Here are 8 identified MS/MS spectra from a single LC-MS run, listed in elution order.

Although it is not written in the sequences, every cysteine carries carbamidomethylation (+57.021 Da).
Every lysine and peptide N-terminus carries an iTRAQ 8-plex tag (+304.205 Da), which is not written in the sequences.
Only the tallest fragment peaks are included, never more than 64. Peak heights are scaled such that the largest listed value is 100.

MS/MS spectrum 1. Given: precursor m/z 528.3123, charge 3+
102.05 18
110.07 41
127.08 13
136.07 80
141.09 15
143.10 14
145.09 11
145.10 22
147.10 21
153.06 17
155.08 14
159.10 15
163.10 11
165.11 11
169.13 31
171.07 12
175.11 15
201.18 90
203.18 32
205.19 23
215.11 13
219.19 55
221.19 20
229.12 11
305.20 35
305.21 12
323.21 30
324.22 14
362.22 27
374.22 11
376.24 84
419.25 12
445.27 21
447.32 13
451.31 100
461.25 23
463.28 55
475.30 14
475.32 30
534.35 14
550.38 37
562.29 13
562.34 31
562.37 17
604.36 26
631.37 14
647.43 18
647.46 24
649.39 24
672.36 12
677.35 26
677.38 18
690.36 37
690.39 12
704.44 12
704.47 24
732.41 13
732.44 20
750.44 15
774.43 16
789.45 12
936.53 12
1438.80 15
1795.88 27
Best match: GTVSTEGPVK (99%)
Fragment matches: 305.21 [cleaved tag], 324.22 [y3++], 374.22 [y8+++], 445.27 [b2-H2O], 451.31 [y1], 463.28 [b2], 534.35 [a3], 550.38 [y2], 562.34 [b3], 631.37 [b4-H2O], 647.43 [y3], 649.39 [b4], 704.47 [y4], 732.41 [b5-H2O], 750.44 [b5]

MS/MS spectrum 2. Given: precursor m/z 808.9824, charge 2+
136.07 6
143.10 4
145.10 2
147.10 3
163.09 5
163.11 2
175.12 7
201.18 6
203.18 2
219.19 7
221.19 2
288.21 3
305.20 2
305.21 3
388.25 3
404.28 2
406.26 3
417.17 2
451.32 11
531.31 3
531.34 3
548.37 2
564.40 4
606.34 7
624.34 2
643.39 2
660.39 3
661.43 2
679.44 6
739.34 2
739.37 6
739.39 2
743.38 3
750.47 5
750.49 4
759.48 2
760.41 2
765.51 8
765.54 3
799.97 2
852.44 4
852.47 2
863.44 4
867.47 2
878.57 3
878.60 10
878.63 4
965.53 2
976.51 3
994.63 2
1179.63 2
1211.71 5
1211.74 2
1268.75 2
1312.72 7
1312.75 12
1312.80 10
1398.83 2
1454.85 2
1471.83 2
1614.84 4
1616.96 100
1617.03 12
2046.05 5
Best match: TSMDLPAPIVIR (90%)
Fragment matches: 288.21 [y2], 406.26 [b1], 606.34 [y11++], 624.34 [b3], 739.37 [b4], 765.51 [y7], 799.97 [precursor-H2O++], 852.44 [b5], 878.60 [y8], 1211.71 [y11], 1616.96 [precursor]

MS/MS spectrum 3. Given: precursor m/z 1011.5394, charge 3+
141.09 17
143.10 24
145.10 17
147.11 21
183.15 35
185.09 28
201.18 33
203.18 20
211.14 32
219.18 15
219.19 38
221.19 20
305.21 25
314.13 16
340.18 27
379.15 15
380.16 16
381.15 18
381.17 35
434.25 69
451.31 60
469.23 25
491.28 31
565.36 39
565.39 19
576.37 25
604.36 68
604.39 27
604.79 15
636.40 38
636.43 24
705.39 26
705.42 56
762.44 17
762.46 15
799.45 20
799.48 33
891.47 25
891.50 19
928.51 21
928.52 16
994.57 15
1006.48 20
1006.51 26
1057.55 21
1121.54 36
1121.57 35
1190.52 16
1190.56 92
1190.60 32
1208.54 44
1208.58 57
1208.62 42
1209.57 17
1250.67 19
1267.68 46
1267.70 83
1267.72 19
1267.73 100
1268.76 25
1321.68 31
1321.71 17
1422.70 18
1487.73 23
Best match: EGITGEDDSLTTEIPLEEYANK (99%)
Fragment matches: 305.21 [cleaved tag], 340.18 [internal-EIP], 434.25 [b1], 451.31 [y1], 469.23 [internal-PLEE], 491.28 [b2], 565.36 [y2], 576.37 [a3], 604.36 [b3], 636.40 [y3], 705.42 [b4], 762.44 [b5], 799.45 [y4], 891.47 [b6], 928.51 [y5], 1006.51 [b7], 1057.55 [y6], 1121.54 [b8], 1190.56 [b9-H2O], 1208.54 [b9], 1250.67 [y8-NH3], 1267.68 [y8], 1422.70 [b11]

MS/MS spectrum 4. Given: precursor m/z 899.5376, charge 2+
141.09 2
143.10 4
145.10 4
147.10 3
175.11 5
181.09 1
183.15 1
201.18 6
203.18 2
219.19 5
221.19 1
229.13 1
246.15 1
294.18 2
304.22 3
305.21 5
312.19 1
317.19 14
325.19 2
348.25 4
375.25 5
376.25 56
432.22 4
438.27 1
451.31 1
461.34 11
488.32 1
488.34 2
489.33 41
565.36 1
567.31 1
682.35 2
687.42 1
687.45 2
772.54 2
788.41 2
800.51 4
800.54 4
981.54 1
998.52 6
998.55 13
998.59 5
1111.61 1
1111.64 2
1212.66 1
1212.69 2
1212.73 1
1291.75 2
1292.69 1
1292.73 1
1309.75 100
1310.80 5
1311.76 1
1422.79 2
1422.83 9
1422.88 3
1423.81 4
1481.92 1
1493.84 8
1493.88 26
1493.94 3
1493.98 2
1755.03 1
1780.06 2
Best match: ALPTLPINLEDAAR (99%)
Fragment matches: 175.11 [y1], 229.13 [y2-NH3], 294.18 [internal-LPT-H2O], 305.21 [cleaved tag], 312.19 [internal-LPT], 317.19 [y3], 325.19 [internal-PIN], 348.25 [a1], 376.25 [b1], 432.22 [y4], 461.34 [a2], 489.33 [b2], 567.31 [internal-PINLE], 687.42 [b4], 800.51 [b5], 998.52 [y9], 1111.61 [y10], 1212.66 [y11], 1292.69 [y12-NH3], 1422.79 [y13]

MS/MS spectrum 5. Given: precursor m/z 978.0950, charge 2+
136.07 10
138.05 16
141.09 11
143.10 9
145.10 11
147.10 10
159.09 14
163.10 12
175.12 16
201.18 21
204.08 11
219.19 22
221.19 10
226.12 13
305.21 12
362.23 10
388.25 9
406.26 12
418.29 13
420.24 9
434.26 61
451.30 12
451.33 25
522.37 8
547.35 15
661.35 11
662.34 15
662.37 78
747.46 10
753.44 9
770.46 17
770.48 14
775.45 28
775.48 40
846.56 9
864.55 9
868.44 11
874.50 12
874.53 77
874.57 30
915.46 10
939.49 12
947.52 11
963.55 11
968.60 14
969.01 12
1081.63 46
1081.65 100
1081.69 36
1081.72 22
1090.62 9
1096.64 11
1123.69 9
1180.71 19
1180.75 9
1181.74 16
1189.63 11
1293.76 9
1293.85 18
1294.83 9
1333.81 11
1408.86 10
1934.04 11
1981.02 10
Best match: ELDLVPTLPQVSLAR (90%)
Fragment matches: 406.26 [a1], 434.26 [b1], 547.35 [b2], 662.37 [b3], 747.46 [a4], 770.46 [y7], 775.45 [b4], 874.53 [b5], 1081.63 [y10], 1180.71 [y11], 1293.76 [y12]

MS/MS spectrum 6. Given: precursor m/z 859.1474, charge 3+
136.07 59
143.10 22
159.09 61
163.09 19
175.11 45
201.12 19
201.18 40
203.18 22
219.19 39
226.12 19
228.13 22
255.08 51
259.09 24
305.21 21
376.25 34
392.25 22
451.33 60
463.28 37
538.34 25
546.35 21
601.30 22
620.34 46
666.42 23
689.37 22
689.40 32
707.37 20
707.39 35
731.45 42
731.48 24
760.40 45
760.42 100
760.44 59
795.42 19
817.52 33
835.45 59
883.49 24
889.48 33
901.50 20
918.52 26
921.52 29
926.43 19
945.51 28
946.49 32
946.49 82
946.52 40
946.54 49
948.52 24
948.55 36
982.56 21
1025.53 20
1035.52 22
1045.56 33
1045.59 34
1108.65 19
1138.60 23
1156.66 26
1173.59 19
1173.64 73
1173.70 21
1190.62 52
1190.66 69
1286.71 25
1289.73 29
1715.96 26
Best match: ASPEAWVQLVNQLQSGSLSTR (99%)
Fragment matches: 305.21 [cleaved tag], 376.25 [b1], 463.28 [b2], 620.34 [y6], 689.37 [b4], 707.37 [y7], 760.42 [b5], 946.49 [b6], 948.52 [y9], 1045.56 [b7], 1173.59 [y11-NH3], 1173.64 [b8], 1190.62 [y11], 1286.71 [b9]

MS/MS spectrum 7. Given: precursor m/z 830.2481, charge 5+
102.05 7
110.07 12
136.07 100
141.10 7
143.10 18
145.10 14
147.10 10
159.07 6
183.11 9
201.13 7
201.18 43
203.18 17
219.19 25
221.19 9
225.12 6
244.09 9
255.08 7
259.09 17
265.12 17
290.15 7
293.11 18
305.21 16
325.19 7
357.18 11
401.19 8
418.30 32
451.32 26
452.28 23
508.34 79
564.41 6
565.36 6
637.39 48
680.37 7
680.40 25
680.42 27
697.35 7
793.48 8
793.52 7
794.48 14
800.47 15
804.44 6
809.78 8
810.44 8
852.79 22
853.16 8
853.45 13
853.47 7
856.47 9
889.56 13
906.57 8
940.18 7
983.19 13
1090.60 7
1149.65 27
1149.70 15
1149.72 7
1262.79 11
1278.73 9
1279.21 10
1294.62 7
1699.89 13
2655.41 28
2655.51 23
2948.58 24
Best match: FLDILQDLHGEDLRETVQEVYELSAEYEGK (90%)
Fragment matches: 357.18 [internal-LQD], 451.32 [y1], 452.28 [b1], 508.34 [y2], 565.36 [b2], 637.39 [y3], 680.40 [b3], 793.48 [b4], 809.78 [b18+++], 852.79 [b19+++], 906.57 [b5], 940.18 [b21+++], 983.19 [b22+++], 1149.65 [b7], 2655.41 [b20]

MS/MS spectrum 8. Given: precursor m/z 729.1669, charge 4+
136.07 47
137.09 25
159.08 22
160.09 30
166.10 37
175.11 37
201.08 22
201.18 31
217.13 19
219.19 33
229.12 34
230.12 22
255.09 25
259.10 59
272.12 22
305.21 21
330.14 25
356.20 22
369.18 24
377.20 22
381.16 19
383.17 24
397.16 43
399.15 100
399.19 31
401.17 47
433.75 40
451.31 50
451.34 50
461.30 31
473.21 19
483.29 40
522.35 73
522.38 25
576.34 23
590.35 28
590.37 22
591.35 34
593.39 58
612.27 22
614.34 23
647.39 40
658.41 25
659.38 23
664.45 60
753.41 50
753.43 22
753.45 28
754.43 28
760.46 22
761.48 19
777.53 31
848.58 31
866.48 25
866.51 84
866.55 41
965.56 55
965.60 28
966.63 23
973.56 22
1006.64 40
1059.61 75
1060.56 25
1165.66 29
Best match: GVEYLVEASAAEAEAISAALAAAK (90%)
Fragment matches: 305.21 [cleaved tag], 461.30 [b2], 522.35 [y2], 590.35 [b3], 593.39 [y3], 753.41 [b4], 777.53 [y5], 866.48 [b5], 965.56 [b6], 1006.64 [y8], 1165.66 [b8]

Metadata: Source organism: Arachis hypogaea. Conditions of this sample: run type: fraction series; material: shell; extract: high-pH reversed-phase peptide fraction; itraq channels: mixed treatment conditions. The protein sample was treated with trypsin for digestion. Note that the instrument was TripleTOF 5600.